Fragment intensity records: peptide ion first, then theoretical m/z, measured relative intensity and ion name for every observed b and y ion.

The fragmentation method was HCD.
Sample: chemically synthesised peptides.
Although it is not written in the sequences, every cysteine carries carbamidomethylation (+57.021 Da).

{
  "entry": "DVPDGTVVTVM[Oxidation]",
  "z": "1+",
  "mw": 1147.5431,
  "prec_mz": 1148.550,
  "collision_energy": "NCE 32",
  "ms2": [[166.05,77,"y1+"],[215.10,8,"b2+"],[265.12,66,"y2+"],[312.16,8,"b3+"],[366.17,33,"y3+"],[427.18,8,"b4+"],[465.24,47,"y4+"],[484.20,12,"b5+"],[564.31,11,"y5+"],[585.25,64,"b6+"],[684.32,100,"b7+"],[783.39,32,"b8+"],[884.44,26,"b9+"],[934.46,36,"y9+"]]
}

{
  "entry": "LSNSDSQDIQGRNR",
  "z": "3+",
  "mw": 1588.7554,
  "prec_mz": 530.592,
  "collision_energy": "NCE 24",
  "ms2": [[201.12,17,"b2+"],[315.17,1,"b3+"],[372.22,4,"y6++"],[402.20,2,"b4+"],[429.73,2,"y7++"],[493.76,3,"y8++"],[517.23,2,"b5+"],[537.28,15,"y9++"],[594.79,22,"y10++"],[638.31,31,"y11++"],[695.33,100,"y12++"],[738.84,85,"y13++"],[847.34,2,"b8+"]]
}

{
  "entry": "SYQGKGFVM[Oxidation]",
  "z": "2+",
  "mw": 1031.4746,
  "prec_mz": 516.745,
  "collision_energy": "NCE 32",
  "ms2": [[166.05,100,"y1+"],[251.10,27,"b2+"],[265.12,28,"y2+"],[379.16,7,"b3+"],[391.70,3,"y7++"],[412.19,3,"y3+"],[436.18,3,"b4+"],[469.21,8,"y4+"],[564.28,2,"b5+"],[597.31,10,"y5+"],[621.30,3,"b6+"],[654.33,81,"y6+"],[768.37,9,"b7+"],[782.39,35,"y7+"],[867.44,6,"b8+"]]
}

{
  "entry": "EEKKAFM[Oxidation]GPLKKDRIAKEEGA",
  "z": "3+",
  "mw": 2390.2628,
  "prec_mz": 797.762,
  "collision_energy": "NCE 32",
  "ms2": [[147.08,15,"y2+"],[259.09,8,"b2+"],[437.24,19,"y8++"],[515.28,12,"b4+"],[533.26,16,"y5+"],[586.32,18,"b5+"],[622.85,7,"y11++"],[727.92,12,"y13++"],[756.43,36,"y14++"],[829.95,15,"y15++"],[873.48,18,"y8+"],[894.50,17,"b15++"],[903.48,41,"y16++"],[930.01,29,"b16++"],[939.00,100,"y17++"],[988.51,14,"y9+"],[994.06,21,"b17++"],[1003.05,77,"y18++"],[1067.10,21,"y19++"],[1116.60,24,"y10+"],[1244.70,10,"y11+"]]
}

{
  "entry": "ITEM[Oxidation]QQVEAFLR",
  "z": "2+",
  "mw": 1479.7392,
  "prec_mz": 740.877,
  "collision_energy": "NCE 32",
  "ms2": [[175.12,33,"y1+"],[215.14,19,"b2+"],[288.20,26,"y2+"],[344.18,7,"b3+"],[435.27,32,"y3+"],[491.22,10,"b4+"],[506.31,59,"y4+"],[569.29,20,"y9++"],[619.28,3,"b5+"],[635.35,100,"y5+"],[684.33,9,"y11++"],[734.42,93,"y6+"],[747.33,2,"b6+"],[862.48,74,"y7+"],[990.54,69,"y8+"],[1137.57,25,"y9+"],[1266.61,16,"y10+"],[1367.66,6,"y11+"]]
}

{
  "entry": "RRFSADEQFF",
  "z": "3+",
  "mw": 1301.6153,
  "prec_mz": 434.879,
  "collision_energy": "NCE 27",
  "ms2": [[166.09,46,"y1+"],[309.68,1,"b5++"],[313.15,7,"y2+"],[313.21,1,"b2+"],[367.19,39,"b6++"],[431.71,38,"b7++"],[495.74,100,"b8++"],[569.28,25,"b9++"],[733.37,2,"b6+"],[862.42,1,"b7+"],[990.48,2,"b8+"]]
}

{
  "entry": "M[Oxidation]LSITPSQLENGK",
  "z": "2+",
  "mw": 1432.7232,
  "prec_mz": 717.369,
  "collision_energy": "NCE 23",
  "ms2": [[147.11,1,"y1+"],[204.13,3,"y2+"],[261.13,75,"b2+"],[318.18,8,"y3+"],[348.16,22,"b3+"],[447.22,3,"y4+"],[461.24,13,"b4+"],[560.30,3,"y5+"],[562.29,34,"b5+"],[775.39,3,"y7+"],[872.45,100,"y8+"],[973.49,83,"y9+"],[1086.58,34,"y10+"],[1116.56,2,"b10+"],[1173.61,61,"y11+"]]
}